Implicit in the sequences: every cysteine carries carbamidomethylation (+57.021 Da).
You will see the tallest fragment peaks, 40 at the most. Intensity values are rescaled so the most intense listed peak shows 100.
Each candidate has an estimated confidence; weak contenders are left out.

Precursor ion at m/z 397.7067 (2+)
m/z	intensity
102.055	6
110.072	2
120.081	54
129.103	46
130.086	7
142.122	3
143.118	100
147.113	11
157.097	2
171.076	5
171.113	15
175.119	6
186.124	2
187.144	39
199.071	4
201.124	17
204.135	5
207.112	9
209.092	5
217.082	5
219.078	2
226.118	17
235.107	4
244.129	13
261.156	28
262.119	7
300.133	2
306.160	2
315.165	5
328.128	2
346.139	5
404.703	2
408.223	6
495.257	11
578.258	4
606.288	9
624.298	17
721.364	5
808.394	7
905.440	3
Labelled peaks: y1 +K = 147.113 | y2 +N = 261.156 | y3 +F = 408.223 | y4 +S = 495.257 | y5 +E = 624.298 | b2 +AV = 171.113 | y1-H2O = 129.103 | y1-NH3 = 130.086 | y2-NH3 = 244.129 | y5-H2O = 606.288 | a2 = 143.118 | ES-H2O internal = 199.071 | SF-CO internal = 207.112 | ES internal = 217.082 | SF internal = 235.107 | FN internal = 262.119 | immonium E = 102.055 | immonium F = 120.081
What it could be:
1) AVESFNK (very strong, 99%)
Modifications: none; Error: +2.3 ppm; Cleavages seen: 5 of 6; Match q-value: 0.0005; Protein: Urocanate reductase (FUT82_04145, A0A0B7GRK1)

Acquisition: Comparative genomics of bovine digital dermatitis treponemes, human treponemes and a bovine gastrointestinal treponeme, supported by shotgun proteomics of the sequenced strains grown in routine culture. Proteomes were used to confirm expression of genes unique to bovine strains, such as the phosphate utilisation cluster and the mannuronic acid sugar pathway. Experimental condition: material: cell pellet. Peptides were produced with trypsin as the protease. Instrument = Q Exactive.